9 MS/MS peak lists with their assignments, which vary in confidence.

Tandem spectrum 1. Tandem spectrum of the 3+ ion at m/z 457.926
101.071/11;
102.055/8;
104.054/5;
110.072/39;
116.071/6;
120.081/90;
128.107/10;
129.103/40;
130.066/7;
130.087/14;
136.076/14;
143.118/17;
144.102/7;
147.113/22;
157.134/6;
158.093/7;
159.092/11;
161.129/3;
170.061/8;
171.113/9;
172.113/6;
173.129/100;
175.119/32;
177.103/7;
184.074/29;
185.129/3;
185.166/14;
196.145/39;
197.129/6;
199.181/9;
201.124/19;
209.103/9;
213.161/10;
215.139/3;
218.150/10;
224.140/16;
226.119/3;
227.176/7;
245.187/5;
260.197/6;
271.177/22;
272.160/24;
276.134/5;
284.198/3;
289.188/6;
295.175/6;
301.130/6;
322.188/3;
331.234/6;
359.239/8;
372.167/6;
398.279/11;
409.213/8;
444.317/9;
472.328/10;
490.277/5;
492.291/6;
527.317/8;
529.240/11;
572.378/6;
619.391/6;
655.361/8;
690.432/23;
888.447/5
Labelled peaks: no assignments
Putative peptide: none found

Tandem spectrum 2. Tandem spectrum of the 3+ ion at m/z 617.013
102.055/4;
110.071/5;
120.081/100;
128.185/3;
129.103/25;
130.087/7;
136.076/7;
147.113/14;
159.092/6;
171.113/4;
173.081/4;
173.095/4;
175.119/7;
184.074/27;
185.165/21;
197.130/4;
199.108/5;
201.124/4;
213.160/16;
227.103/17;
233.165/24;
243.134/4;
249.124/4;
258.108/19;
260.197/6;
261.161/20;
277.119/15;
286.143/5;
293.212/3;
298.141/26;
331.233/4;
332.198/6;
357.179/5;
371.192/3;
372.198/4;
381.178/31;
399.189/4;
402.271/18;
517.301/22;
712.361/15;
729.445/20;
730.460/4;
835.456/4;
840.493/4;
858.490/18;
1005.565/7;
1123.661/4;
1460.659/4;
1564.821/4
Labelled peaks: 147.113 y1; 260.197 y2; 331.233 y3; 402.271 y4; 517.301 y5; 729.445 y7; 858.490 y8; 1005.565 y9; 261.161 b2; 332.198 b3; 129.103 y1-H2O; 130.087 y1-NH3; 840.493 y8-H2O; 712.361 b7-H2O; 233.165 a2; 185.165 int LV-CO; 199.108 int PE-CO; 213.160 int LV; 227.103 int PE; 243.134 int EL; 249.124 int FE-CO; 258.108 int DAA; 277.119 int FE; 298.141 int APE; 357.179 int VDAA; 371.192 int DAAL; 399.189 int PEAT; 102.055 Imm-E; 120.081 Imm-F
Putative peptide: IFAPEATLFELVDAALK with an M+1 precursor
How sure: near certain
Next best: nothing close

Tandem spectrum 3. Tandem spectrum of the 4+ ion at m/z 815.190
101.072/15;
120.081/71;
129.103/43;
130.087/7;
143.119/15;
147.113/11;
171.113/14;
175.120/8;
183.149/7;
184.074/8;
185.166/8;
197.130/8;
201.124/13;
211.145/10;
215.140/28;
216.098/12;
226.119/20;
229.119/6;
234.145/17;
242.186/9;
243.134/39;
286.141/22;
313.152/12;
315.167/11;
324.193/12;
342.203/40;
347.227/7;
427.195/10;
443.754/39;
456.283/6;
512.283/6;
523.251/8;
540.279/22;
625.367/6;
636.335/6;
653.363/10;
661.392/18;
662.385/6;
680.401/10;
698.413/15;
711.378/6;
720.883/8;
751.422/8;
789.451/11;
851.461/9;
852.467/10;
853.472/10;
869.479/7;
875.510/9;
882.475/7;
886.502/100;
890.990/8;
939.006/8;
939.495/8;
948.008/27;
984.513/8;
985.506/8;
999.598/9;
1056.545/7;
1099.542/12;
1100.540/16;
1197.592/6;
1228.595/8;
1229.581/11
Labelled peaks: 147.113 y1; 234.145 y2; 347.227 y3; 661.392 y6; 789.451 y7; 886.502 y8; 443.754 y8^2+; 999.598 y9; 243.134 b2; 342.203 b3; 698.413 b6; 1056.545 b10; 890.990 b16^2+; 948.008 b17^2+; 129.103 y1-H2O; 130.087 y1-NH3; 869.479 y8-NH3; 851.461 y15-H2O^2+; 324.193 b3-H2O; 680.401 b6-H2O; 882.475 b16-NH3^2+; 939.006 b17-H2O^2+; 939.495 b17-NH3^2+; 215.140 a2; 183.149 int PI-CO; 201.124 int IS; 211.145 int PI; 216.098 int SQ; 226.119 int PQ; 242.186 int IK; 313.152 int PQS; 315.167 int SNL; 427.195 int PQSN; 456.283 int VIKD; 540.279 int PQSNL; 653.363 int PQSNLI; 101.072 Imm-Q; 120.081 Imm-F
Putative peptide: EIVIKDPSSSNLRPIMNFSQLPQSNLISK with an M+2 precursor
How sure: likely
Next best: EIVIKDPSSSNLRPIMNFSQ(+0.98)LPQSNLISK with an M+1 precursor - long shot
Either deamidation, or the instrument picked a heavier isotope.

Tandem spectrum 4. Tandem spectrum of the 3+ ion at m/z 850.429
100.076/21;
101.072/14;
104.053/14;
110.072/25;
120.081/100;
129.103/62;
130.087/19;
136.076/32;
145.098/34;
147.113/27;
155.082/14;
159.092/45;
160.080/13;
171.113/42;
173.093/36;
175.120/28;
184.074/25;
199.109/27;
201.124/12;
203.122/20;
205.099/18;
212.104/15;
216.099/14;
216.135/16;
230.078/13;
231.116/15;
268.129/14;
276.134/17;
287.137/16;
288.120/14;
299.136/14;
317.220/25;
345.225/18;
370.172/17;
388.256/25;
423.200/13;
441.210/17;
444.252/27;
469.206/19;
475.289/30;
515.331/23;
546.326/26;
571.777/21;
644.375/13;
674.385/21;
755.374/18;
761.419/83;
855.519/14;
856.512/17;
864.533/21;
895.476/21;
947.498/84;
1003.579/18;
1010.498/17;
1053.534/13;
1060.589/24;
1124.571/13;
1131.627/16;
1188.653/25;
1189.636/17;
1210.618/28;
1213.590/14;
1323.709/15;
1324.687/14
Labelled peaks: 147.113 y1; 317.220 y3; 388.256 y4; 475.289 y5; 546.326 y6; 674.385 y7; 761.419 y8; 947.498 y9; 1060.589 y10; 1131.627 y11; 1188.653 y12; 173.093 b2; 571.777 b14^2+; 1213.590 b15; 129.103 y1-H2O; 130.087 y1-NH3; 155.082 b2-H2O; 212.104 b3-H2O; 299.136 b4-H2O; 370.172 b5-H2O; 441.210 b6-H2O; 895.476 b11-H2O; 1010.498 b13-NH3; 145.098 a2; 171.113 int GI; 205.099 int FG; 216.099 int SQ; 216.135 int SK; 230.078 int GGD; 276.134 int AFG; 287.137 int SQA; 469.206 int PAAGGD; 101.072 Imm-Q; 120.081 Imm-F; 159.092 Imm-W
Putative peptide: ATGSAASKPAAGGDAFGALWSQASAGIK with an M+1 precursor
How sure: near certain
Next best: nothing close

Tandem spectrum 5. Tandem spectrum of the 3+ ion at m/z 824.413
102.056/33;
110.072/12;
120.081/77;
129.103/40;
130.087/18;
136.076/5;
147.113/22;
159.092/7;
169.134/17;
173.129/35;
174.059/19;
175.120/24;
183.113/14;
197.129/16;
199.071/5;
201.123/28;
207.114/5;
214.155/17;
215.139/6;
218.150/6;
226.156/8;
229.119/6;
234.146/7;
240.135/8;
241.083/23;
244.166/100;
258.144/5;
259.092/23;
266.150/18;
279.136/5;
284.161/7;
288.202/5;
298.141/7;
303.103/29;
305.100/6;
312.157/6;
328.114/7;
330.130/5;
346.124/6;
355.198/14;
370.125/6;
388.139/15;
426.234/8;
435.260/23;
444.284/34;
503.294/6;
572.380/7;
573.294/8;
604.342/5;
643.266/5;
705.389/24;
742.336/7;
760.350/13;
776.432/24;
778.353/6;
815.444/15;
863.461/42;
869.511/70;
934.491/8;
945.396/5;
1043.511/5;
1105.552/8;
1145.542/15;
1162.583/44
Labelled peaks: 175.120 y1; 288.202 y2; 503.294 y4; 604.342 y5; 705.389 y6; 776.432 y7; 863.461 y8; 934.491 y9; 1105.552 y11; 1162.583 y12; 201.123 b2; 258.144 b3; 778.353 b9; 1145.542 y12-NH3; 183.113 b2-H2O; 240.135 b3-H2O; 760.350 b9-H2O; 1043.511 b12-H2O; 173.129 a2; 266.150 int PVS-H2O; 284.161 int PVS; 355.198 int SAPV; 120.081 Imm-F
Putative peptide: VTGSSTSSAPVSFVGGNASATTNTLR with an M+2 precursor
How sure: near certain
Next best: nothing close

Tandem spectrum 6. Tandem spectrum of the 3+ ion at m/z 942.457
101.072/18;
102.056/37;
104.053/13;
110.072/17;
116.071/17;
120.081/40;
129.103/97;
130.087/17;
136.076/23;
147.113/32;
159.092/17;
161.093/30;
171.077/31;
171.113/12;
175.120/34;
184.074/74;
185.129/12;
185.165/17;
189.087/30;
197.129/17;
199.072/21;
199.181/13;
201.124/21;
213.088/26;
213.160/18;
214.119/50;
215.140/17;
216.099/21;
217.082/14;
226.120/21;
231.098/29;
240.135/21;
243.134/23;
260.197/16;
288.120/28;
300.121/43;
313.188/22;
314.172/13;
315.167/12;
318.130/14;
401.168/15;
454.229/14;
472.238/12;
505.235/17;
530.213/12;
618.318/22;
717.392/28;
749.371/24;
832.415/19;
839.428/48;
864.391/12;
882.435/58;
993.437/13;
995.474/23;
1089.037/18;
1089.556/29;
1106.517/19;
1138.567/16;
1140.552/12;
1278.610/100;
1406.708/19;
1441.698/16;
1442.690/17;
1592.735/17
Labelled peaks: 175.120 y1; 505.235 y5; 618.318 y6; 717.392 y7; 832.415 y8; 995.474 y9; 1278.610 y11; 1406.708 y12; 1089.037 y20^2+; 1138.567 y21^2+; 189.087 b2; 318.130 b3; 171.077 b2-H2O; 300.121 b3-H2O; 401.168 b4-H2O; 530.213 b5-H2O; 161.093 a2; 288.120 int SAE; 314.172 int AEL; 315.167 int GEK; 102.056 Imm-E; 136.076 Imm-Y; 159.092 Imm-W
Putative peptide: TSETEVSAELALGEKPWYDVLSGGER with an M+2 precursor
How sure: very likely
Next best: nothing close

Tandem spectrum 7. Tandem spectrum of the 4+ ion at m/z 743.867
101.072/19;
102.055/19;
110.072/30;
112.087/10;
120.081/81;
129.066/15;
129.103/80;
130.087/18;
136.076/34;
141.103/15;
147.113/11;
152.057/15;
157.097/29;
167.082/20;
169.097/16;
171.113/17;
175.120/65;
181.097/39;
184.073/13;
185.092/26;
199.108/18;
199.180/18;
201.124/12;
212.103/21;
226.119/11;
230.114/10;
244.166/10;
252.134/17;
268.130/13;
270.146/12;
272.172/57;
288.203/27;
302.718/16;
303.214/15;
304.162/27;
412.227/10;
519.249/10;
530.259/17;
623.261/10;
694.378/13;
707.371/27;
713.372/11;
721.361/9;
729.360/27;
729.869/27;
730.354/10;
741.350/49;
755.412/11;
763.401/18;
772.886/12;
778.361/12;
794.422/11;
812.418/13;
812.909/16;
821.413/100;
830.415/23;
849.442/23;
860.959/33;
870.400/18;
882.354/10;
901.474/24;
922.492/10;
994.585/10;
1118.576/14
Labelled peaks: 175.120 y1; 304.162 y2; 530.259 y4; 741.350 y6; 778.361 y12^2+; 519.249 y12^3+; 870.400 y14^2+; 849.442 b7; 1118.576 b10; 729.360 y12-H3PO4^2+; 772.886 y13-H3PO4^2+; 821.413 y14-H3PO4^2+; 199.180 a2; 252.134 int PTA-H2O; 270.146 int PTA; 102.055 Imm-E; 112.087 Imm-R-NH3; 136.076 Imm-Y
Putative peptide: LLKDSYEPTAIPSPPRPWT(+79.97)PNPEER with an M+2 precursor
How sure: likely
Next best: nothing close

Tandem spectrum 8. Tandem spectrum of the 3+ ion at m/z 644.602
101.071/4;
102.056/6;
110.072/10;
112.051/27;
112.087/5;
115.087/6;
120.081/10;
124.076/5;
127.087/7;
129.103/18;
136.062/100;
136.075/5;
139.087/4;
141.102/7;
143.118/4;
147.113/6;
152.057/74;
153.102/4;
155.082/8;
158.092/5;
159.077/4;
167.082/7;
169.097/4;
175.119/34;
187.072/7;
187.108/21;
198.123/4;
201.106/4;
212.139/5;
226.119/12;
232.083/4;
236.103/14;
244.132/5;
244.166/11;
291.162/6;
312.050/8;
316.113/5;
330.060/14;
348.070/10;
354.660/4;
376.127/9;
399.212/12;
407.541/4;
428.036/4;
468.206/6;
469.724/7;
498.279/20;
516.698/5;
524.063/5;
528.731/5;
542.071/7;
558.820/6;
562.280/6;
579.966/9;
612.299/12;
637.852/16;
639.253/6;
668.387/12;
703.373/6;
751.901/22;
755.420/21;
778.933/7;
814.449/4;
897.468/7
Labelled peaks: 175.119 y1; 399.212 y3; 498.279 y4; 668.387 y6; 755.420 y7; 158.092 y1-NH3; 102.056 a1; 110.072 Imm-H; 112.087 Imm-R-NH3
Putative peptide: ERNS(+79.97)GDNGS(+79.97)VSGIVSHR with an M+1 precursor
How sure: likely
Next best: nothing close

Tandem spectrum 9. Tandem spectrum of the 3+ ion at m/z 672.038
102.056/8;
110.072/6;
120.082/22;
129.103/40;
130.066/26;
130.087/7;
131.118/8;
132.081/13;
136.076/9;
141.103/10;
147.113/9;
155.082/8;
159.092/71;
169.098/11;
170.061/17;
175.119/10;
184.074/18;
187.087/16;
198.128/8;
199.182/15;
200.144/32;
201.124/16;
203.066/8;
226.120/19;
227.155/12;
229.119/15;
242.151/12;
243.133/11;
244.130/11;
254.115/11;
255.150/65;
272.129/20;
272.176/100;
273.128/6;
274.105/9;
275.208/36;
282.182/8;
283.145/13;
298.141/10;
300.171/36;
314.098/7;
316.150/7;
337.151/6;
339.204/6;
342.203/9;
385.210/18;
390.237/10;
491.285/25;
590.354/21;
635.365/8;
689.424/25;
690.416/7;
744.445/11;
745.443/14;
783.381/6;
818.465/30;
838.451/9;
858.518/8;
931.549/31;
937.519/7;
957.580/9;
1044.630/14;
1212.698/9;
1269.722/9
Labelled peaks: 147.113 y1; 275.208 y2; 390.237 y3; 491.285 y4; 590.354 y5; 689.424 y6; 818.465 y7; 931.549 y8; 1044.630 y9; 1212.698 y11; 1269.722 y12; 635.365 y12^2+; 300.171 b2; 129.103 y1-H2O; 130.087 y1-NH3; 783.381 b7-H2O; 272.176 a2; 141.103 int PA-CO; 155.082 int GP; 169.098 int PA; 201.124 int VT; 203.066 int DS; 226.120 int GPA; 229.119 int ID; 243.133 int LE; 244.130 int DK; 274.105 int SEG; 282.182 int PAL; 298.141 int IDS-H2O; 316.150 int IDS; 339.204 int GPAL; 342.203 int LID; 102.056 Imm-E; 159.092 Imm-W
Putative peptide: WLIDSEGPALLEVVTDKK with an M+1 precursor
How sure: near certain
Next best: nothing close

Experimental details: Derived from Neurospora crassa. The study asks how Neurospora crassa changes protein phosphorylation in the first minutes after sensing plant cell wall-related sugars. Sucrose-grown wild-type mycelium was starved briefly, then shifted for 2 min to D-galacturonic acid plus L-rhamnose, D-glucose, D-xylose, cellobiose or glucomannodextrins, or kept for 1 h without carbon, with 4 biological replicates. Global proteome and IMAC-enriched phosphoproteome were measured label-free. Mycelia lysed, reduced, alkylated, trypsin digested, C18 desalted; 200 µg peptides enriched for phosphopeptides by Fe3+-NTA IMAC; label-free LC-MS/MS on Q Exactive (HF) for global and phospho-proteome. Protein digestion was performed with trypsin.